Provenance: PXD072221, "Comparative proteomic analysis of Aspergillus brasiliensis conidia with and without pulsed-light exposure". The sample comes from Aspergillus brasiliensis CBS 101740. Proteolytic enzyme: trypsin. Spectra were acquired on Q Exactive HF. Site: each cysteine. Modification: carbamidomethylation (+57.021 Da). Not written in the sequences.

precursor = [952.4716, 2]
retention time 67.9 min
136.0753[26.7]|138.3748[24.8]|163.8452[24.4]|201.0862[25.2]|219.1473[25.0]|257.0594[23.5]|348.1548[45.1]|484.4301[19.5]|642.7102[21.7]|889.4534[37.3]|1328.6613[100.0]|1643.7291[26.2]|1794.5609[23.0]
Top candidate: EAFVEPDNIGLDVSAAEK (60%); another sequence or form (40%)
Measured neutral mass: 1902.929 Da
Marked peaks: b2 201.0862; b3 348.1548; y9 889.4534; y13 1328.6613